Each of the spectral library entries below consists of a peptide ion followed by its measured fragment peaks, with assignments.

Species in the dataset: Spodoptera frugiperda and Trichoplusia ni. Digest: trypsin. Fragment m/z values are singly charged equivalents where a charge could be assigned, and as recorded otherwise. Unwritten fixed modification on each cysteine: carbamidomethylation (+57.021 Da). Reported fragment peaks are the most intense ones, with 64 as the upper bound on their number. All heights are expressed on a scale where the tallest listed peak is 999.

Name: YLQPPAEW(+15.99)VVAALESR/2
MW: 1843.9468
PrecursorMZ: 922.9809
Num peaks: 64
110.072 69
120.081 178
129.103 97
130.086 56
133.043 42
136.076 282 imm Y
138.055 291
141.102 49 internal PA-CO
147.113 128
155.081 38
169.097 99 internal PA
175.119 100 y1
185.165 106
201.124 43
202.053 88
208.108 51
213.160 91
219.080 124
229.117 42
234.124 47
242.149 51 internal LQ
244.092 39
249.160 222 a2
253.085 48
260.198 51
262.086 50
262.119 56
262.151 137 y2
277.155 88 b2
298.140 99 internal PAE
307.144 71
342.203 49
370.163 59
375.203 69
394.176 79
395.190 84 internal PPAE
428.287 195
489.269 42
499.322 51
500.211 73 internal PAEW(+15.99)
507.260 95
646.355 78 y6
657.403 37
678.347 106
728.426 37
745.421 132 y7
792.419 40
821.413 40
844.494 79 y8
884.485 42
938.477 86
1010.514 43
1015.547 38
1028.550 88 y9-H2O
1046.563 121 y9
1056.521 53
1097.554 113
1157.588 57 y10-H2O
1175.604 100 y10
1246.641 84 y11
1343.692 350 y12
1421.727 38
1422.735 46 y13-H2O
1440.750 999 y13
ID confidence: 90%